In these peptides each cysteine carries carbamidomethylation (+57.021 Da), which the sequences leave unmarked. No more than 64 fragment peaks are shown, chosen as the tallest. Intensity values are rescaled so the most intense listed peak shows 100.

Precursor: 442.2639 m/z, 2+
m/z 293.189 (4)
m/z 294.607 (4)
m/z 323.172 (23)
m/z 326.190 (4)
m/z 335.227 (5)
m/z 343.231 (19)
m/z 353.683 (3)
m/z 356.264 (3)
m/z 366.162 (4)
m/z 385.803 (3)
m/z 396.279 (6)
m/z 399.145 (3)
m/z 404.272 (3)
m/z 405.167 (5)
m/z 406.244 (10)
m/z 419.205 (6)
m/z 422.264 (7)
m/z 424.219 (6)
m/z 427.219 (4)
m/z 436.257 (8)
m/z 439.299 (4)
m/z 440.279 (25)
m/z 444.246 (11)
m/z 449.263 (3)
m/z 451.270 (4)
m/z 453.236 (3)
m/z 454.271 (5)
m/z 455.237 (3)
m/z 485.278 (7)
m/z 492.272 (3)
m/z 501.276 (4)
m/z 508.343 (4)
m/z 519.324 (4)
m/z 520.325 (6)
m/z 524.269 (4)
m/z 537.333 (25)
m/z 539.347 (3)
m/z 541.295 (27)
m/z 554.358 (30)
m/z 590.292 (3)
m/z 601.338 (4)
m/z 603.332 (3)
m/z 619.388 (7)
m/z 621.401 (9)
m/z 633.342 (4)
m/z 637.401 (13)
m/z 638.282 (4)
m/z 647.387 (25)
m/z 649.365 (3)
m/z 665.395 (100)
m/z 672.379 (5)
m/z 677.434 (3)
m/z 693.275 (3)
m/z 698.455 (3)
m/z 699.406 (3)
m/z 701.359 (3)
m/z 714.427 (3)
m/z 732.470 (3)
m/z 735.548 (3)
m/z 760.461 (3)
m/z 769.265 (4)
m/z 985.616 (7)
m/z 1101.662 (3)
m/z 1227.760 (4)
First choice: KLTPPQIS (fairly high)
Elemental formula: C40H70N10O12; Calculated mass: 882.5175 Da; Precursor mass error: -4.8 ppm; Cleavage: one end was not made by the enzyme; Residues the ladder does not order: K1-T3, I7-S8
Annotation:
444.246  y4
541.295  y5
343.231  b3
440.279  b4
537.333  b5
665.395  b6
427.219  y4-17
524.269  y5-17
519.324  b5-18
647.387  b6-18
760.461  b7-18
637.401  a6
323.172  PPQ internal
424.219  TPPQ internal

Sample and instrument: Protein cleavage by trypsin. The mass spectrometer was timsTOF Pro.